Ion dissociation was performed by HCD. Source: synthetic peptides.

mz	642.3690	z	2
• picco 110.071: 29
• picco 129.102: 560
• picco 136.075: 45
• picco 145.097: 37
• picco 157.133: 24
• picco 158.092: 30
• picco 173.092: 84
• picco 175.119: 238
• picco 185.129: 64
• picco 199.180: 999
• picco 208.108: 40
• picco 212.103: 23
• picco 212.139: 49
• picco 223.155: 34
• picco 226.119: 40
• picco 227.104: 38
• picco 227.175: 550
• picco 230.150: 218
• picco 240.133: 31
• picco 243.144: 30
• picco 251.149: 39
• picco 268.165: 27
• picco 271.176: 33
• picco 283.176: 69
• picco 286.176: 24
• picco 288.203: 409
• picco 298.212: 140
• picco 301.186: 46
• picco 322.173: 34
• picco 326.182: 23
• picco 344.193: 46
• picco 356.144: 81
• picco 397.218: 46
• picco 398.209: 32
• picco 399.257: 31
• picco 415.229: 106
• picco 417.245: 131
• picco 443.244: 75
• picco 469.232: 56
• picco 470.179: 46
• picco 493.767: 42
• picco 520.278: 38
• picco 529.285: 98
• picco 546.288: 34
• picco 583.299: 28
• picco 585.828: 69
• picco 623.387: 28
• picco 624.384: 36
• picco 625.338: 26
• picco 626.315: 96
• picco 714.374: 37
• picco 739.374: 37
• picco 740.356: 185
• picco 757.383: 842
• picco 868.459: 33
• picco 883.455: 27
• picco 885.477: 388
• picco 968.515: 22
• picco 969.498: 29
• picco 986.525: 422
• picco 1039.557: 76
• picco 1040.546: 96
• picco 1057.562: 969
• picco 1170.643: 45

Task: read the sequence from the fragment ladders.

With a charge of 2+, the precursor at m/z 642.3690 amounts to 1282.723 Da as a neutral molecule.

From a start of water plus a proton (19.018), the y ions read from the C-terminal end:
y1 175.119: +156.101 = R
y2 288.203: +113.084 = L/I
y3 417.245: +129.042 = E
y4 546.288: +129.043 = E
y6 757.383: +211.095 = a gap consistent with N + P
y7 885.477: +128.094 = K
y8 986.525: +101.048 = T
y9 1057.562: +71.037 = A
y10 1170.643: +113.081 = L/I
Delta mass, final y ion to intact peptide (MH+): 113.09 = L/I

The b series goes from the N-terminus, and its starting value is a proton (1.007):
b2 227.175: +226.168 = possibly L/I + L/I
b3 298.212: +71.037 = A
b4 399.257: +101.045 = T

Combined: LLATK<gap 211.095>EELR. These steps give only the mass of each gap. L stands for leucine or isoleucine, which have the same mass.

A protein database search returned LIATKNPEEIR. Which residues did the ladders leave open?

Gap 211.095 -> NP (211.096)
Calculated mass 1282.725 Da; observed 1282.723 Da.

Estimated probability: 99%
Ions assigned: 145.097 is internal-AT-CO; 157.133 is internal-IA-CO; 158.092 is y1-NH3; 173.092 is internal-AT; 175.119 is y1; 185.129 is internal-IA; 199.180 is a2; 212.103 is internal-NP; 212.139 is internal-TK-H2O; 227.104 is internal-PE; 227.175 is b2; 230.150 is internal-TK; 243.144 is internal-KN; 268.165 is internal-IAT-H2O; 271.176 is y2-NH3; 283.176 is internal-ATK-H2O; 286.176 is internal-IAT; 288.203 is y2; 298.212 is b3; 301.186 is internal-ATK; 322.173 is y5^2+; 326.182 is internal-TKN-H2O; 344.193 is internal-TKN; 356.144 is internal-PEE; 399.257 is b4; 415.229 is internal-ATKN; 417.245 is y3; 443.244 is y7^2+; 469.232 is internal-PEEI; 493.767 is y8^2+; 520.278 is y9-H2O^2+; 529.285 is y9^2+; 546.288 is y4; 585.828 is y10^2+; 623.387 is b6-H2O; 626.315 is y5-NH3; 739.374 is y6-H2O; 740.356 is y6-NH3; 757.383 is y6; 868.459 is y7-NH3; 885.477 is y7; 968.515 is y8-H2O; 969.498 is y8-NH3; 986.525 is y8; 1039.557 is y9-H2O; 1057.562 is y9; 1170.643 is y10